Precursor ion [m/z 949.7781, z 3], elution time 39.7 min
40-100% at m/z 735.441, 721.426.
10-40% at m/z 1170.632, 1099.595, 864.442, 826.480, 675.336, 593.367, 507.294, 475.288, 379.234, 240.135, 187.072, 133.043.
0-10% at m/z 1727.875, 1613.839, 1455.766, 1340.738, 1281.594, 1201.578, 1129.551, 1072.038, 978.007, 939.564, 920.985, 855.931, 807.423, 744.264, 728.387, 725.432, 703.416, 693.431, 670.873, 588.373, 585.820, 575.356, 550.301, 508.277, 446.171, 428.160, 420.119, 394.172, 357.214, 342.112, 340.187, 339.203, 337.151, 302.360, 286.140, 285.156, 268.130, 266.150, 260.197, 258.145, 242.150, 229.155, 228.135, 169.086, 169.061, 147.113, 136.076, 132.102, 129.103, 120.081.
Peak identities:
147.11: y_1 +K
260.20: y_2 +L
475.29: y_4 +SQ
588.37: y_5 +I
725.43: y_6 +H
826.48: y_7 +T
939.56: y_8 +I
1099.60: y_9 +C(cam)
550.30: y_9++
1170.63: y_10 +A
585.82: y_10++
1340.74: y_12 +GL
670.87: y_12++
1455.77: y_13 +N(deam)
728.39: y_13++
1613.84: y_15 +GT
807.42: y_15++
1727.88: y_16 +N
864.44: y_16++
920.99: y_17++ +I
978.01: y_18++ +N
1072.04: y_20++ +GM
1129.55: y_21++ +D
1201.58: y_23++ +GS
1281.59: y_24++ +C(cam)
187.07: b_2 +EG
286.14: b_3 +V
446.17: b_4 +C(cam)
129.10: y_1-H2O
855.93: y_16-NH3++
169.06: b_2-H2O
268.13: b_3-H2O
428.16: b_4-H2O
744.26: b_8-H2O
258.15: a_3
228.14: int. NI
242.15: int. QL
285.16: int. ING
420.12: int. C(cam)GSD
133.04: C(cam) immonium
Putative peptide: EGVC(cam)GSDGMNINGTN(deam)GLAC(cam)ITHISQLK - 0.50; or EGVC(cam)GSDGMNINGTN(deam)GLAC(cam)ITHLSQLK - 0.50
Observed mass: 2846.312 Da

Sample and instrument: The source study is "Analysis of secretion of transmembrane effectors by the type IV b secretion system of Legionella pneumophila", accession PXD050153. Source species: Legionella pneumophila. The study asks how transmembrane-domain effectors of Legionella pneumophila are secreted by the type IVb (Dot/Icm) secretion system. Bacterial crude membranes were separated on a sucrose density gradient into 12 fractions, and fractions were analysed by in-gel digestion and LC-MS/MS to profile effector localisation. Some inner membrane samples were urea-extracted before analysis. The peptides come from proteins digested with trypsin. The instrument in this experiment was Q Exactive; ions were fragmented by HCD.